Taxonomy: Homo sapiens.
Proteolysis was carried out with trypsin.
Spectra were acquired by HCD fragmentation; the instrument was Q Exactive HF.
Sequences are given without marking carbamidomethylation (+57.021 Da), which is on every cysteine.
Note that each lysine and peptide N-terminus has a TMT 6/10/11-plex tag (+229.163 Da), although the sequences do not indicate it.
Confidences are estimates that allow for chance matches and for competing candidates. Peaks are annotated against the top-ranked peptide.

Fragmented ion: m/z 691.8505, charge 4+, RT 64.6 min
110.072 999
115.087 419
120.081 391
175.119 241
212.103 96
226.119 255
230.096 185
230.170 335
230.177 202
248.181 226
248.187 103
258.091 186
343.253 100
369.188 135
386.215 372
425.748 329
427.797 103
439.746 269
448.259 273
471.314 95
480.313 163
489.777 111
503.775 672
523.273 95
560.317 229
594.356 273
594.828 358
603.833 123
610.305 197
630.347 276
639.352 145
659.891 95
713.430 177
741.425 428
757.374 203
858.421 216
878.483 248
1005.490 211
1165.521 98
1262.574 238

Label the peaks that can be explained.
y1 +R 175.119
y3 +PN 386.215
y4 +H 523.273
y5 +S 610.305
y6 +F 757.374
y7 +T 858.421
y8 +F 1005.490
y9 +C 1165.521
y10 +P 1262.574
b1 +L 343.253
b2 +H 480.313
b3 +N 594.356
b4 +F 741.425
b5 +H 878.483
b5++ 439.746
b6++ +Q 503.775
b7++ +L 560.317
b8++ +S 603.833
b9++ +A 639.352
y3-NH3 369.188
b8-H2O++ 594.828
b9-H2O++ 630.347
a4 713.430
int. PN 212.103
int. PQ 226.119
int. PC-CO 230.096
int. PC 258.091
imm(H) 110.072
imm(F) 120.081
intact tag 230.170

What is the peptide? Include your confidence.
1. LHNFHQLSAPQPCFTFSHPNR (0.99)

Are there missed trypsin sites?
No site was missed.

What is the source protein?
Protein arginine N-methyltransferase 5 (PRMT5, O14744), residues 506 to 526.

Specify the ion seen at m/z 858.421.
Ion y7 is the peak at m/z 858.421: the last 7 residues (TFSHPNR), charge 1+.